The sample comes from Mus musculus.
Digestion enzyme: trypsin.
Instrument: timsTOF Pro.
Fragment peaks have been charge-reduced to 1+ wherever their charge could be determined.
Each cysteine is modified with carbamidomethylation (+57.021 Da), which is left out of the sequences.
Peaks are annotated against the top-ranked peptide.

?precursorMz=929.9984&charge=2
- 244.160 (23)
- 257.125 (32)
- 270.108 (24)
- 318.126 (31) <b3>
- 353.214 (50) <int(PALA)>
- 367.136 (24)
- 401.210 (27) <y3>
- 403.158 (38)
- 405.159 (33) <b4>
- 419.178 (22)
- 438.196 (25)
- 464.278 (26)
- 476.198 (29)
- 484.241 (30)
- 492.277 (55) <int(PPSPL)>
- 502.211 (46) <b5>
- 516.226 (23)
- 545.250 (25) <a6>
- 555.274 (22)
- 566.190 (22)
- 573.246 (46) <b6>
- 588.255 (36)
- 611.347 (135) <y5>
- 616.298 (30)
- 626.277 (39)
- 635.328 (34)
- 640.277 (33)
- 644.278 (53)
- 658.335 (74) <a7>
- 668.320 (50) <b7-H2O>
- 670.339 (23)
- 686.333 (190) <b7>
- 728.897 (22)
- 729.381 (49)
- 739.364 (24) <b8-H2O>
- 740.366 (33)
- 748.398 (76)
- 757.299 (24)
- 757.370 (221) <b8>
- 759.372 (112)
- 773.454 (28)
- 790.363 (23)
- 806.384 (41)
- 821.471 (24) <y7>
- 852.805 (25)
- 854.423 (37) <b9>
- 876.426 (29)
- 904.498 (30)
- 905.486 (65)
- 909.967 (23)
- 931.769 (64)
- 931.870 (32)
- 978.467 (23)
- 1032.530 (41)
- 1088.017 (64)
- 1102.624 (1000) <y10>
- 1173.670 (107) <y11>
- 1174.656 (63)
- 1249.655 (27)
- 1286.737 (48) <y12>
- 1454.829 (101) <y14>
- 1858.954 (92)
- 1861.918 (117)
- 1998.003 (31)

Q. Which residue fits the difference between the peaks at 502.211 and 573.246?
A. Subtraction gives 71.035, which matches the residue mass of alanine (A) (71.037).

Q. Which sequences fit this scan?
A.
  TTDSPALAPPSPLPLPER (prob. 99%)

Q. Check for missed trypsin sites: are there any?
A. The peptide contains none.

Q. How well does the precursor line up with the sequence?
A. The error is -0.7 ppm relative to the theoretical m/z of 929.9991.

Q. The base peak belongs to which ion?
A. The ion y10 accounts for m/z 1102.624: the last 10 residues (PPSPLPLPER), charge 1+.